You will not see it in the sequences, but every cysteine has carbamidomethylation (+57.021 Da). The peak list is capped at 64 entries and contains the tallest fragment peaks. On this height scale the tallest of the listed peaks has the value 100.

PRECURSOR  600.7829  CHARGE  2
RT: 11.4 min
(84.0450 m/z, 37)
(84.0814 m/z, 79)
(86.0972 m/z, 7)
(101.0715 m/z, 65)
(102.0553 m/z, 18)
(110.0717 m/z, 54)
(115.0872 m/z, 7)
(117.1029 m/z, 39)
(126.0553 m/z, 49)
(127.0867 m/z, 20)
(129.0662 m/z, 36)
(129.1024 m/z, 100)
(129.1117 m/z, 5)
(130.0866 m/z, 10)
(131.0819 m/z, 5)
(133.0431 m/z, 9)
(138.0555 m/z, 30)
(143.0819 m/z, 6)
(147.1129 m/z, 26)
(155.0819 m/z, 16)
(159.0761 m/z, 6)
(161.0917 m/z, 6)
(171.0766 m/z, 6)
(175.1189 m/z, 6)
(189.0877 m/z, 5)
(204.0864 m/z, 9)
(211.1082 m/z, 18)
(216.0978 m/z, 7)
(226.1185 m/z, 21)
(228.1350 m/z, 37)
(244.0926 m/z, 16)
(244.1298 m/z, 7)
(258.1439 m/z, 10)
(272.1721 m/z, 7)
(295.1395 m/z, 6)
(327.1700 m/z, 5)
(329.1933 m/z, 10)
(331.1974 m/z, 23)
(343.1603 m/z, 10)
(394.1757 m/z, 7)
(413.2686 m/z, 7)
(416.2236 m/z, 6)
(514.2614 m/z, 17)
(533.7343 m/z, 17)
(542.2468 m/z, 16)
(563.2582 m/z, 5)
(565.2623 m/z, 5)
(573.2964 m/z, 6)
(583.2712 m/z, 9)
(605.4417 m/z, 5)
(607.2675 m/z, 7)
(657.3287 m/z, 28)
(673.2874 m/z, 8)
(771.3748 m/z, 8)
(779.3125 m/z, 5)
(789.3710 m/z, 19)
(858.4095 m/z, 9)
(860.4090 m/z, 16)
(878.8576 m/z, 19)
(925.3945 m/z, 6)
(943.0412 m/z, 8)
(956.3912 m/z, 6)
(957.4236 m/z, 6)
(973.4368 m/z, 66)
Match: VQDSNGPSSGPR (firm)
Mods: none
Chemical formula: C47H77N17O20
Mass error: -1.5 ppm
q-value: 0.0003
Organism: Giardia intestinalis
Observed mass: 1199.551 Da
Fragment annotation: y1 +R (175.1189) | y2 +P (272.1721) | y3 +G (329.1933) | y4 +S (416.2236) | y7 +GPS (657.3287) | y8 +N (771.3748) | y9 +S (858.4095) | y10 +D (973.4368) | b2 +VQ (228.1350) | b3 +D (343.1603) | y10-17 (956.3912) | y11-18^2+ (542.2468) | b2-17 (211.1082) | immonium Q-17 (84.0450) | immonium Q (101.0715)

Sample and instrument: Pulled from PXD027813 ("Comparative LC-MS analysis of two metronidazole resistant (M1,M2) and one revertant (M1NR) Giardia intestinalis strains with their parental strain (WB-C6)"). In terms of species, the sample is from Giardia lamblia ATCC 50803. Sample details: material: trophozoite cells; medium: TYI-S-33; strain: WB-C6; genotype: parental, metronidazole sensitive. The sample was digested using trypsin. Acquisition details: instrument Q Exactive Plus, fragmentation HCD.